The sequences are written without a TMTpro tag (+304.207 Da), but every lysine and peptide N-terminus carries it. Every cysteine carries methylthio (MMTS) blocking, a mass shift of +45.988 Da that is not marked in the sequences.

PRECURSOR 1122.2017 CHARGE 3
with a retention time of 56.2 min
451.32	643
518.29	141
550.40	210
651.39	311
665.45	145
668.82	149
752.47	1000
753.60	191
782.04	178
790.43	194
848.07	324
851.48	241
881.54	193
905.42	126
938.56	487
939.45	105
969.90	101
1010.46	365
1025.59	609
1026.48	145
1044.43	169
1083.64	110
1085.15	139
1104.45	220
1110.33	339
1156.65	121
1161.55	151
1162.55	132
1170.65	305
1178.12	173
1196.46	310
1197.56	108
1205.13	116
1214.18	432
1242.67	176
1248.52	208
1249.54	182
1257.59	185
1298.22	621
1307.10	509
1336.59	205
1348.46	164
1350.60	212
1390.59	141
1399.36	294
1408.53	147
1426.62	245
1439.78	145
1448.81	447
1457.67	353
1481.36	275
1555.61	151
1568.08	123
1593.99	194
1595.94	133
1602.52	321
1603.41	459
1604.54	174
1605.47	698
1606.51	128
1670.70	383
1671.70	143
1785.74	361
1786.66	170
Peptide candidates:
#1 VNFSEEGETEEDDQDSSHSSVTTVK, near certain
Explained intensity: 73%; Protein's organism: Homo sapiens; Neutral mass: 3363.583 Da; Order not shown by the fragments: S4-E5, G7-E8, T9-E10, Q14-D15, S16-H18
Explained peaks: 451.32 y1, 518.29 b2, 550.40 y2, 651.39 y3, 665.45 b3, 668.82 y10++, 752.47 y4, 753.60 y4 iso1, 790.43 y12++, 848.07 y13++, 851.48 y5, 881.54 b5, 905.42 y14++, 938.56 y6, 939.45 y6 iso1, 969.90 y15++, 1010.46 b6, 1025.59 y7, 1026.48 y7 iso1, 1085.15 y17++, 1161.55 b18-H2O++, 1170.65 b18++, 1178.12 y19++, 1196.46 b8, 1197.56 b8 iso1, 1205.13 b19-H2O++, 1214.18 b19++, 1242.67 y20++, 1248.52 b20-H2O++, 1257.59 b20++, 1298.22 b21-H2O++ or y21-H2O++, 1307.10 y21++ or b21++, 1336.59 y10, 1350.60 y22++, 1408.53 b23++ or b10-H2O, 1426.62 b10, 1448.81 b24-H2O++, 1457.67 b24++, 1481.36 y24++, 1555.61 b11, 1670.70 b12, 1671.70 b12 iso1, 1785.74 b13, 1786.66 b13 iso1

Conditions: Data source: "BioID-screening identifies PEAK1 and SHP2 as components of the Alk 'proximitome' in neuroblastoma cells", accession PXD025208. Sample from Homo sapiens. Sample conditions: strain: neuroblastoma cell line expressing inducible ALK-BirA*; material: cells; extract: streptavidin pull-down of biotinylated proteins. Digest: trypsin. Fragmentation: CID; instrument: Orbitrap Fusion Lumos. MS2 resolution: low (0.5 m/z tolerance).